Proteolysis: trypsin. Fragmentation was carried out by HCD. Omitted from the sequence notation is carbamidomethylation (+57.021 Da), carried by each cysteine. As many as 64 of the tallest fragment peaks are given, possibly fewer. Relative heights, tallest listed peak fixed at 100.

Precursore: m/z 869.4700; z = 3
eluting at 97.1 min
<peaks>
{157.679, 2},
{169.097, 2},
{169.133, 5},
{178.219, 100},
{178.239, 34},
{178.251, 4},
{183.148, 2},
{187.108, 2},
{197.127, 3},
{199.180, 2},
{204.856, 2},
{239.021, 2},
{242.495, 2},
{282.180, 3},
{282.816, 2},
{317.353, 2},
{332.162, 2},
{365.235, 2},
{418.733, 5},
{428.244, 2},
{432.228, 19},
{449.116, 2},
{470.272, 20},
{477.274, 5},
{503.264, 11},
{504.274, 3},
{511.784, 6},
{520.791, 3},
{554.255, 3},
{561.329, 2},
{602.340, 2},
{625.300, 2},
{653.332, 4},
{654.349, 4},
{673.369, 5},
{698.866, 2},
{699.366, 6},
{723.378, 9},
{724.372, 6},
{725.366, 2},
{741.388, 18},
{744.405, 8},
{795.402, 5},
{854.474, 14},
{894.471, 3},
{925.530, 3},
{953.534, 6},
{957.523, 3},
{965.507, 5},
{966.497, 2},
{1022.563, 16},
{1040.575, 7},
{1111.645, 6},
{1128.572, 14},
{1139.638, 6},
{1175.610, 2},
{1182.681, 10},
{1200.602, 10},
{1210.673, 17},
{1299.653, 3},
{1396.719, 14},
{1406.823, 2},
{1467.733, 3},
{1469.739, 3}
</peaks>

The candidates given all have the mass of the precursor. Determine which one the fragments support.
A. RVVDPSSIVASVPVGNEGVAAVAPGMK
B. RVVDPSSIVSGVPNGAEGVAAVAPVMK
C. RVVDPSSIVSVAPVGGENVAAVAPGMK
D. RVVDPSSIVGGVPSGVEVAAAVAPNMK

Answer: C (RVVDPSSIVSVAPVGGENVAAVAPGMK). Ion matches (b and y): 17 for A, 8 for B, 20 for C and 6 for D.

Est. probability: 0.99
Marked peaks: 432.23 [y4], 503.26 [y5 +A], 602.34 [y6 +V], 673.37 [y7 +A], 744.41 [y8 +A], 957.52 [y10 +NV], 1200.60 [y13 +GGE], 1299.65 [y14 +V], 1396.72 [y15 +P], 698.87 [y15^2], 470.27 [b4], 654.35 [b6 +PS], 741.39 [b7 +S], 854.47 [b8 +I], 953.53 [b9 +V], 477.27 [b9^2], 1040.58 [b10 +S], 520.79 [b10^2], 1139.64 [b11 +V], 1210.67 [b12 +A], 725.37 [y16-H2O^2], 723.38 [b7-H2O], 724.37 [b7-NH3], 418.73 [b8-H2O^2], 1022.56 [b10-H2O], 511.78 [b10-H2O^2], 1111.65 [a11], 1182.68 [a12], 169.10 [AP internal], 169.13 [PV-CO internal], 187.11 [VS internal], 197.13 [PV internal], 554.26 [PVGGEN internal]